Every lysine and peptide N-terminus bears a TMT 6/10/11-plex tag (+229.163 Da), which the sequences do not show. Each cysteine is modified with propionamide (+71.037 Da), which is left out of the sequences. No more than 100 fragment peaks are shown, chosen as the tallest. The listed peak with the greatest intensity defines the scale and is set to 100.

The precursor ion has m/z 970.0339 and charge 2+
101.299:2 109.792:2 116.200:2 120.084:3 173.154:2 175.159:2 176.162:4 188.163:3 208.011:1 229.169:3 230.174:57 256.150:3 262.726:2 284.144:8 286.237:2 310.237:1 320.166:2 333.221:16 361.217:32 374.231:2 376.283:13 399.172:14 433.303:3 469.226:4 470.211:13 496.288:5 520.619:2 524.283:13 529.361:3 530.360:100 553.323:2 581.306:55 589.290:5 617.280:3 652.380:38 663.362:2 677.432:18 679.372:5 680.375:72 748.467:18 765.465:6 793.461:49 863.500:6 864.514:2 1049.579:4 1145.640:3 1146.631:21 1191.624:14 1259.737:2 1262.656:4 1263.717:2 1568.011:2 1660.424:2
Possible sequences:
#1 MYGVLPWN(+0.98)AFPGK - very high, 99%
Calculated monoisotopic mass: 1938.0479 Da | Mass error: +2.7 ppm | Bond coverage: 12 of 12 | Protein: Myelin proteolipid protein (Plp1, P60202) | Location: 206-218 | Taxon: Mus musculus
Labelled peaks:
- imm F, 120.08
- cleaved tag, 230.17
- int. PW-CO, 256.15
- int. PW, 284.14
- int. YGV, 320.17
- a1, 333.22
- b1, 361.22
- y1, 376.28
- int. PWN(+0.98), 399.17
- y2, 433.30
- int. PWN(+0.98)A, 470.21
- a2, 496.29
- b2, 524.28
- y3, 530.36
- b3, 581.31
- int. PWN(+0.98)AF, 617.28
- a4, 652.38
- y4, 677.43
- b4, 680.38
- y5, 748.47
- a5, 765.47
- b5, 793.46
- y6, 863.50
- y7, 1049.58
- y8, 1146.63
- b8, 1191.62
- b9, 1262.66

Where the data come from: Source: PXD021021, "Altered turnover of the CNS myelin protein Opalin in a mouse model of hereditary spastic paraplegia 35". Material from Mus musculus was analysed. The peptides come from proteins digested with trypsin. Data acquired on LTQ Orbitrap Velos. Fragment m/z values are singly charged equivalents where a charge could be assigned, and as recorded otherwise.